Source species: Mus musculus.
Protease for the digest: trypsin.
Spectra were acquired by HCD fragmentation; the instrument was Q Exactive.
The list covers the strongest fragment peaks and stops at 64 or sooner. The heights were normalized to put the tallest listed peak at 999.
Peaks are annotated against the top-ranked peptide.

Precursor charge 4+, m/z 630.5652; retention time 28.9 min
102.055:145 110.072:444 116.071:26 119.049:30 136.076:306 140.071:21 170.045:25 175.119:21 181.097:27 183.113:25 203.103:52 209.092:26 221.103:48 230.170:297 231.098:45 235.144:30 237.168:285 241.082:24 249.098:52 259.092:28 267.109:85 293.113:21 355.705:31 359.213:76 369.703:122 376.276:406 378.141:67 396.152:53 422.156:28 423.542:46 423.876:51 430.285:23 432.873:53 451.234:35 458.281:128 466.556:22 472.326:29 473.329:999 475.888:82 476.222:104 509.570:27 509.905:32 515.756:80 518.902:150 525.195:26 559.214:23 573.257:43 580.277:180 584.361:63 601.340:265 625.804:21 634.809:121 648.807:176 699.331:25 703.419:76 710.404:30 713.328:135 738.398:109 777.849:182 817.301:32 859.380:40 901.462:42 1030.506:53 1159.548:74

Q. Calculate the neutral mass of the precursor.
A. 2518.232 Da = 4 × (m/z − 1.00728).

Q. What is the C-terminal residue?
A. K, that is, lysine.

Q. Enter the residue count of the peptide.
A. Length: 16 residues.

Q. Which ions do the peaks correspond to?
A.
ion	m/z
y1 +K(+229.16)	376.276
y2 +P	473.329
y2(2+)	237.168
y4 +TE	703.419
b1 +(+229.16)-E	359.213
b2 +V	458.281
b3 +E(+14.02)	601.340
b4 +H	738.398
b4(2+)	369.703
b5 +Y	901.462
b5(2+)	451.234
b6 +E	1030.506
b6(2+)	515.756
b7 +E	1159.548
b7(2+)	580.277
b8(2+) +H	648.807
b8(3+)	432.873
b9(2+) +E	713.328
b9(3+)	475.888
b10(2+) +E	777.849
b10(3+)	518.902
b11(2+) +Y	859.380
b11(3+)	573.257
y3-H2O	584.361
a2	430.285
a4	710.404
int. TE-CO	203.103
int. TE	231.098
int. EE-H2O	241.082
int. EH-H2O	249.098
int. EE	259.092
int. EH	267.109
int. YE	293.113
int. EEH-H2O	378.141
int. EEH	396.152
int. YEE	422.156
int. EEHE	525.195
int. HYEE	559.214
immonium E	102.055
immonium H	110.072
immonium Y	136.076
cleaved tag	230.170
b9(3+) M+1	476.222

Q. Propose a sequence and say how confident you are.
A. (+229.16)-EVE(+14.02)HYEEHEEYVTEPK(+229.16), very likely

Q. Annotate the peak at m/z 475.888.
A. The ion b9(3+) gives the peak at m/z 475.888; it corresponds to the first 9 residues (EVEHYEEHE), charge 3+.

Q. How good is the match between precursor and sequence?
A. m/z calculated: 630.5640. Resulting error: +1.9 ppm.

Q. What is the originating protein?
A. Titin (Ttn, A2ASS6), residues 10649 to 10664.

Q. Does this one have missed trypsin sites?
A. Count: 0.